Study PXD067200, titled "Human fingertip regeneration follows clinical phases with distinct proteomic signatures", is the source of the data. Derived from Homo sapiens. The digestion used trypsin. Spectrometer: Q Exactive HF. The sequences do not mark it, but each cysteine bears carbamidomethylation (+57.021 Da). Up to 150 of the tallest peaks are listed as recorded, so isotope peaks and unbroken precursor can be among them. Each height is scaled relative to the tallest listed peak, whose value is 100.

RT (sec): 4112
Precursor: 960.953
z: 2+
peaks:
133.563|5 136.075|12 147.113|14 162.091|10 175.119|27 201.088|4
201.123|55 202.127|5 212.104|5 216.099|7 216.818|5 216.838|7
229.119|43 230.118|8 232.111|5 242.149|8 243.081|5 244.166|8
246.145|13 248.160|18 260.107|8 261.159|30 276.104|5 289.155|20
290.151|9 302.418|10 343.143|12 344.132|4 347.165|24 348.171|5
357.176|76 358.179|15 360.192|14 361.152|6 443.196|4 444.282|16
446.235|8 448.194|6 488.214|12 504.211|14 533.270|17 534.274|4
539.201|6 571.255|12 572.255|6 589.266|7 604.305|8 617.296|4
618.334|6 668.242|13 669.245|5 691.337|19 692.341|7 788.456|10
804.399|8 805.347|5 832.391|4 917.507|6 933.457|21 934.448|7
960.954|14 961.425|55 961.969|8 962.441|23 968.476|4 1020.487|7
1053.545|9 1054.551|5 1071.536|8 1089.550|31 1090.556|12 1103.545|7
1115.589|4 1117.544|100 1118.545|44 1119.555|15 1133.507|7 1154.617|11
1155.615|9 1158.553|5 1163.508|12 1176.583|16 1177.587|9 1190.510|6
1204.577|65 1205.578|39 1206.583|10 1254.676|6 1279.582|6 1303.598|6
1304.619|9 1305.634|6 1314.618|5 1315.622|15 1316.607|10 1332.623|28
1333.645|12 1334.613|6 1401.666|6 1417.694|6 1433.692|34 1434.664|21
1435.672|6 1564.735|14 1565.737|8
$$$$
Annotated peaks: 1117.544 (y11+), 357.176 (b3+), 1204.577 (y12+), 201.123 (a2+), 1118.545 (y11+ M+1), 229.119 (b2+), 1205.578 (y12+ M+1), 1433.692 (y14+), 1332.623 (y13+), 175.119 (y1+), 347.165 (y3+), 933.457 (y9+), 691.337 (y7+), 533.270 (y5+), 358.179 (b3+ M+1), 1119.555 (y11+ M+2), 1315.622 (y13-NH3+), 960.954 (precursor++), 1564.735 (y15+), 488.214 (b4+), 343.143 (internal QMT-H2O), 571.255 (b5-H2O+), 1206.583 (y12+ M+2), 290.151 (y2+), 242.149 (internal IQ), 1565.737 (y15+ M+1), 604.305 (y6+), 260.107 (internal QM), 446.235 (y4+), 216.099 (internal QS), 589.266 (b5+), 1020.487 (y10+), 692.341 (y7+ M+1), 361.152 (internal QMT), 572.255 (b5-H2O+ M+1), 1314.618 (y13-H2O+), 232.111 (internal QM-CO), 202.127 (a2+ M+1), 348.171 (y3+ M+1), 534.274 (y5+ M+1)
Assignment: DIQMTQSPST(+27.99)LSASVGDR [likely, 75%] or DIQMTQSPS(+27.99)TLSASVGDR [long shot, 10%]